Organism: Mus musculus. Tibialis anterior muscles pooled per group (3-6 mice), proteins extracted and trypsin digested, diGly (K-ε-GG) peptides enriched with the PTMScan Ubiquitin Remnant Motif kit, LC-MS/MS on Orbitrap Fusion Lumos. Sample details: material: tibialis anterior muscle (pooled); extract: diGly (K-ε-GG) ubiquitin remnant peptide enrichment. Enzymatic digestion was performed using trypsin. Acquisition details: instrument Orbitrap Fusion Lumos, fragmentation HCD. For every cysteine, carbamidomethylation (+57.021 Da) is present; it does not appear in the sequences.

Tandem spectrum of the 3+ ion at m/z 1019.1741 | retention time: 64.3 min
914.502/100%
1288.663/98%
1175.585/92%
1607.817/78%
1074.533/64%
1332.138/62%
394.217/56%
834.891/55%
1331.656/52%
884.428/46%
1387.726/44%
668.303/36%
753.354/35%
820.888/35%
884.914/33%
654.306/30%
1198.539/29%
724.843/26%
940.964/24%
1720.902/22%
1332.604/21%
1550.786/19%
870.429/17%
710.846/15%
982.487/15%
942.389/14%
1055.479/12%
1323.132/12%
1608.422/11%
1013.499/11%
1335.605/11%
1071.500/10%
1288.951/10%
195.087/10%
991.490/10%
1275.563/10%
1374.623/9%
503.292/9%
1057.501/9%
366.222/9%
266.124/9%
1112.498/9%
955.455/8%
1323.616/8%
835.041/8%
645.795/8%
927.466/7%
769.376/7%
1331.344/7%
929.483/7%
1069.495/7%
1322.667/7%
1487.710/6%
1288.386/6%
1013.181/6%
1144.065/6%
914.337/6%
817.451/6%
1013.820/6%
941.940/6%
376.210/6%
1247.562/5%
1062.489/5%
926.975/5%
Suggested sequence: KAGHPFMWNEHLGYVLTCPSNLGTGLR
Reliability: very strong
Modified residues: only the fixed ones
Theoretical neutral mass: 3054.4957 Da
Cleavages seen: 15 of 26
From protein: Creatine kinase M-type (Ckm, P07310)
Residues: 266-292
Residues whose order the peaks leave open: K1-H4, P5-M7, S20-L22, G23-R27
Fragment ions:
503.292	y5
817.451	y8
914.502	y9
1074.533	y10
1175.585	y11
1288.663	y12
1387.726	y13
1550.786	y14
1607.817	y15
1720.902	y16
929.483	y17++
1144.065	y20++
1331.656	y23++
394.217	b4
769.376	b7
955.455	b8
1069.495	b9
1198.539	b10
1335.605	b11
668.303	b11++
724.843	b12++
753.354	b13++
834.891	b14++
884.428	b15++
940.964	b16++
991.490	b17++
1071.500	b18++
1057.501	y10-NH3
1323.132	y23-NH3++
376.210	b4-H2O
1487.710	b13-H2O
982.487	b17-H2O++
1062.489	b18-H2O++
366.222	a4
927.466	a8
1013.181	parent-H2O+++
1013.499	parent-NH3+++
195.087	internal GH
266.124	internal AGH